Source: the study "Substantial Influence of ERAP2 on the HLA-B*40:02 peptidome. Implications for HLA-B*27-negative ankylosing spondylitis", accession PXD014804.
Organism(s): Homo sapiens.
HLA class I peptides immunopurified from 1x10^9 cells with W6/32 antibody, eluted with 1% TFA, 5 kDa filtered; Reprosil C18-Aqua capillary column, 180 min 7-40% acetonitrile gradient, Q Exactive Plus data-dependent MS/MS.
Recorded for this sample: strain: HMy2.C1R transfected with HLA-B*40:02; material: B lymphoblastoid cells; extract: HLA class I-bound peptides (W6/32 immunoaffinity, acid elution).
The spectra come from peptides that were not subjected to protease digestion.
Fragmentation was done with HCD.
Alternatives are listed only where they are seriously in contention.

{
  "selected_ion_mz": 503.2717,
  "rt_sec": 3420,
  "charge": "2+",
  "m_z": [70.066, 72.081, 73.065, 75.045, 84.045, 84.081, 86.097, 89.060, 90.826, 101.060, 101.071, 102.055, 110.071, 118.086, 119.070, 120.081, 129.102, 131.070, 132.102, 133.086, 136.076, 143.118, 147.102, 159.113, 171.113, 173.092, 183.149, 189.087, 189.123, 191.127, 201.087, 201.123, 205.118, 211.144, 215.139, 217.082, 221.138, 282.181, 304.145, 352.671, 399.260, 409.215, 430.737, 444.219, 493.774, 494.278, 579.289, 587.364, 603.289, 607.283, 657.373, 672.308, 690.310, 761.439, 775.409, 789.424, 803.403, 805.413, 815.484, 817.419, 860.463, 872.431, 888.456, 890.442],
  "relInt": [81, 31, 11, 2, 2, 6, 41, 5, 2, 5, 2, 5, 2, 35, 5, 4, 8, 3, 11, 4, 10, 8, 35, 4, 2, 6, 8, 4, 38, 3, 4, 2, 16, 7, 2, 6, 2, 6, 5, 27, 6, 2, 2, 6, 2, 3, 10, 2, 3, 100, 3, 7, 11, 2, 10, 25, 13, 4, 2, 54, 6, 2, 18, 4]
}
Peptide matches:
1. RETGYPLAV 0.98
PTMs: none
Formula: C45H72N12O14
Explained intensity: 69%
Bond coverage: 5 of 8
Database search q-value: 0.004
Protein: Ubiquitin carboxyl-terminal hydrolase 5 (USP5, P45974)
Location: 238-246
Species: Homo sapiens
Measured neutral mass: 1004.529 Da
Order taken from the database: R1-G4
Peak annotations: y1 at 118.086, y2 at 189.123, y4 at 399.260, b4 at 444.219, b5 at 607.283, b5++ at 304.145, b6++ at 352.671, b7 at 817.419, b7++ at 409.215, b8 at 888.456, y2-H2O at 171.113, a5 at 579.289, a7 at 789.424, a8 at 860.463, int(PL-CO) at 183.149, int(PL) at 211.144, int(PLA) at 282.181, Imm-P at 70.066, Imm-V at 72.081, Imm-E-H2O at 84.045, Imm-L/I at 86.097, Imm-E at 102.055, Imm-Y at 136.076